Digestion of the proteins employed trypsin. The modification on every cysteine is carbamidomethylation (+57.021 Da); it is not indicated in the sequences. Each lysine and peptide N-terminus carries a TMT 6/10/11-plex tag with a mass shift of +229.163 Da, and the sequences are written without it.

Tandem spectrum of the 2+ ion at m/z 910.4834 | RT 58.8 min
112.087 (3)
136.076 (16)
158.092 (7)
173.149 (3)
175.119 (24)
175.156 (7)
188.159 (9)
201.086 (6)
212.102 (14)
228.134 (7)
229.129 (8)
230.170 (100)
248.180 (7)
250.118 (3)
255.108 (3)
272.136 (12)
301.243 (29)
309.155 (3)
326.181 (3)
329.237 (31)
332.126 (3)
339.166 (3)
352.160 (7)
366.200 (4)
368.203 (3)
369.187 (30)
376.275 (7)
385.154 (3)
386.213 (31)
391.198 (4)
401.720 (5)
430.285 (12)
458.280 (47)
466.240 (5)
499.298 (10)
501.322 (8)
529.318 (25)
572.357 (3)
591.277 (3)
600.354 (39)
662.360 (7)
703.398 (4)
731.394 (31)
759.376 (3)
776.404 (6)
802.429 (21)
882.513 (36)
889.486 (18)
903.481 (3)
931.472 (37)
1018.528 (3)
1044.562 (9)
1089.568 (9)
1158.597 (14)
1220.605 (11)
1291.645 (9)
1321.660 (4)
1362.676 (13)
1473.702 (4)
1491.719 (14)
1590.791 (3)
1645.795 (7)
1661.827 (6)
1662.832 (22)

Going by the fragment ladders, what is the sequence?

For precursor m/z 910.4834 and charge 2+: neutral mass 1818.952 Da.

y series (read from the C-terminus; start 19.018, water plus a proton):
y1 175.119: +156.101 = R
y3 386.213: +211.094 = a gap that could be N + P
y4 499.298: +113.085 = L/I
y5 662.360: +163.062 = Y
y6 776.404: +114.044 = N
y7 889.486: +113.082 = L/I
y8 1018.528: +129.042 = E
y9 1089.568: +71.040 = A
y10 1220.605: +131.037 = M
y11 1291.645: +71.040 = A
y12 1362.676: +71.031 = A
y13 1491.719: +129.043 = E
Last y ion to MH+: 328.24 = V with the terminal +229.16

b ladder, read from the N-terminal end, beginning with a proton (1.007):
b1 329.237: +328.230 = V with the terminal +229.16
b2 458.280: +129.043 = E
b3 529.318: +71.038 = A
b4 600.354: +71.036 = A
b5 731.394: +131.040 = M
b6 802.429: +71.035 = A
b7 931.472: +129.043 = E
b8 1044.562: +113.090 = L/I
b9 1158.597: +114.035 = N
b10 1321.660: +163.063 = Y

These singly charged ions give only part of the sequence: VEAAMAELNYL[211.094 Da]R. Read L as L or I.

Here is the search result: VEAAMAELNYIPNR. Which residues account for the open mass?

211.094: PN, 211.096 by calculation
Calculated mass 1818.950 Da; observed 1818.952 Da.

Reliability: 99%
Fragment ions:
- 175.12: y_1
- 386.21: y_3
- 499.30: y_4
- 662.36: y_5
- 776.40: y_6
- 889.49: y_7
- 1018.53: y_8
- 1089.57: y_9
- 1220.61: y_10
- 1291.65: y_11
- 1362.68: y_12
- 1491.72: y_13
- 329.24: b_1
- 458.28: b_2
- 529.32: b_3
- 600.35: b_4
- 731.39: b_5
- 802.43: b_6
- 931.47: b_7
- 1044.56: b_8
- 1158.60: b_9
- 1321.66: b_10
- 158.09: y_1-NH3
- 272.14: y_2-NH3
- 368.20: y_3-H2O
- 369.19: y_3-NH3
- 759.38: y_6-NH3
- 1473.70: y_13-H2O
- 301.24: a_1
- 430.29: a_2
- 501.32: a_3
- 572.36: a_4
- 703.40: a_5
- 903.48: a_7
- 201.09: internal EA
- 212.10: internal PN
- 228.13: internal LN
- 332.13: internal MAE
- 391.20: internal LNY
- 112.09: imm(R-NH3)
- 136.08: imm(Y)
- 230.17: whole tag